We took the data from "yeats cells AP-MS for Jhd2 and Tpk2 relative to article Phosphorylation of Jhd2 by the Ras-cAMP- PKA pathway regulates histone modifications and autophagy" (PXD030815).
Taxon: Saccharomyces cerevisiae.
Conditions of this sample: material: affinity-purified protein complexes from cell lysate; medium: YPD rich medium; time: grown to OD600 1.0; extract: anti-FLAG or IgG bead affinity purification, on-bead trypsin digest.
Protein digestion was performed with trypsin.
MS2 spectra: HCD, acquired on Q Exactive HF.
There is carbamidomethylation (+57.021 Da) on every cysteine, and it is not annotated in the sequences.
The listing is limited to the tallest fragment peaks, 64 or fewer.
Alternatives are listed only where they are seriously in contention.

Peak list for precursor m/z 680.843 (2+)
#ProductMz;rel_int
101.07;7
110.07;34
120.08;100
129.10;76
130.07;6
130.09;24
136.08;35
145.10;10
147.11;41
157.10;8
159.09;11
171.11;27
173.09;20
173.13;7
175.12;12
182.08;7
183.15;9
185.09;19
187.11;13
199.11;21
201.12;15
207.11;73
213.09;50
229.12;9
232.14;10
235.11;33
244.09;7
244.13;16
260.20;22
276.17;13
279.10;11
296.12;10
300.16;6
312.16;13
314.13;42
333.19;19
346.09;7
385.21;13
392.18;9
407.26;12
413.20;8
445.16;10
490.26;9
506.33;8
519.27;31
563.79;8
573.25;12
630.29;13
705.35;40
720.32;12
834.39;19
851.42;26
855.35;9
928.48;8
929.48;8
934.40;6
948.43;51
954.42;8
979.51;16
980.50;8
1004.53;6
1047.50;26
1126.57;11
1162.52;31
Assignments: 147.11 = y1; 260.20 = y2; 407.26 = y3; 506.33 = y4; 851.42 = y7; 979.51 = y8; 490.26 = y8²⁺; 1126.57 = y9; 563.79 = y9²⁺; 235.11 = b2; 855.35 = b7; 954.42 = b8; 129.10 = y1-H2O; 130.09 = y1-NH3; 834.39 = y7-NH3; 207.11 = a2; 346.09 = int DDD; 445.16 = int DDDV; 120.08 = immonium F
Candidate: SFFKDDDVFLK (secure, 99%)
Mods: none
Molecular formula: C65H93N13O19
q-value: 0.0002
Specificity: one end was not made by the enzyme
Order taken from the database: S1-F2